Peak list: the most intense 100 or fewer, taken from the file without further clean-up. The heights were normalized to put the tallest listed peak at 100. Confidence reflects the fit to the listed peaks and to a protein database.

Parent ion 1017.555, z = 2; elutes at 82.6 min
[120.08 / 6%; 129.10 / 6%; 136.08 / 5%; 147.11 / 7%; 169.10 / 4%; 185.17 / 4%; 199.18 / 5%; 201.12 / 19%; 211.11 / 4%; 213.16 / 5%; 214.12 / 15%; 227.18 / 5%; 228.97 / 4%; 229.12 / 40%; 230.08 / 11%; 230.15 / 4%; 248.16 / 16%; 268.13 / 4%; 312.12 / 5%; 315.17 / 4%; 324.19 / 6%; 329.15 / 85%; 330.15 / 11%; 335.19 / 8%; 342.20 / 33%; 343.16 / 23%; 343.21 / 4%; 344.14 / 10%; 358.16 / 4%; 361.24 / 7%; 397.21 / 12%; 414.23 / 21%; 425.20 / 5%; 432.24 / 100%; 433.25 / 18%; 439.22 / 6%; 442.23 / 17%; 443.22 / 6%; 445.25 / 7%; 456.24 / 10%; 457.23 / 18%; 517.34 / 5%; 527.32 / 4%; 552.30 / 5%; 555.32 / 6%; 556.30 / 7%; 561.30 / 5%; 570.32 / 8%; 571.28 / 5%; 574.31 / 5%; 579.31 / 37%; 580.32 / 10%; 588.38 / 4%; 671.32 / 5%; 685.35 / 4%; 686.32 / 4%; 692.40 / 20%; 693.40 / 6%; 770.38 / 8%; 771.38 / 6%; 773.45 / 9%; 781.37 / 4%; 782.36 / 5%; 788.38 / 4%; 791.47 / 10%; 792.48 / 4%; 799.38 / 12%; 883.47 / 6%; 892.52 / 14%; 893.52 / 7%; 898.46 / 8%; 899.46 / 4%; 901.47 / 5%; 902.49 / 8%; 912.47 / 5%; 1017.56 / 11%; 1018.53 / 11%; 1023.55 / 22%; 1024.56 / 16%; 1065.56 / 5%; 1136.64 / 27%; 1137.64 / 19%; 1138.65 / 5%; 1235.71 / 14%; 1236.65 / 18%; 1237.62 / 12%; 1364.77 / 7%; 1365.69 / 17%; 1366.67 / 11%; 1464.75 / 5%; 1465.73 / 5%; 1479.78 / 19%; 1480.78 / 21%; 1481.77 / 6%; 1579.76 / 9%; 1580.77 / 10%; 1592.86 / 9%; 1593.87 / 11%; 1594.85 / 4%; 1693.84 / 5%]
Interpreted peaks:
  120.08 imm(F)
  129.10 y1-H2O
  147.11 y1
  185.17 VI-CO internal
  199.18 LL-CO internal
  201.12 TV internal
  213.16 VI internal
  214.12 b2
  227.18 LL internal
  229.12 DL internal
  230.08 ND internal
  230.15 y2-H2O
  248.16 y2
  312.12 b3-NH3
  329.15 b3
  330.15 b3 isotope
  335.19 y3
  342.20 DLL internal
  343.16 NDL internal
  343.21 DLL internal isotope
  344.14 DEV internal
  358.16 LDE internal
  414.23 y4-H2O
  425.20 b4-NH3
  432.24 y4
  433.25 y4 isotope
  442.23 b4
  445.25 VIMT internal
  456.24 NDLL internal
  457.23 DLLD internal
  555.32 b5
  561.30 y5-H2O
  579.31 y5
  580.32 y5 isotope
  692.40 y6
  693.40 y6 isotope
  771.38 a7
  773.45 y7-H2O
  781.37 b7-H2O
  782.36 b7-NH3
  791.47 y7
  792.48 y7 isotope
  799.38 b7
  892.52 y8
  893.52 y8 isotope
  898.46 b8
  899.46 b8 isotope
  1023.55 y9
  1024.56 y9 isotope
  1136.64 y10
  1137.64 y10 isotope
  1138.65 y10 2nd isotope
  1235.71 y11
  1479.78 y13
  1480.78 y13 isotope
  1592.86 y14
  1593.87 y14 isotope
First choice: VNDLLDEVIMTVLFPSTK [0.90]
Modified residues: none; Chemical formula: C92H152N20O29S; Calculated monoisotopic mass: 2033.0755 Da; Neutral mass: 2033.095 Da; Residues whose order the peaks leave open: V1-N2, D6-E7

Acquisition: The sample: organism: Metallosphaera javensis and Candidatus Micrarchaeota ARM-1; material: whole cells; treatment: co-culture with symbiont ARM-1. Cleaved with trypsin. Spectra from Orbitrap Exploris 480, fragmentation method HCD.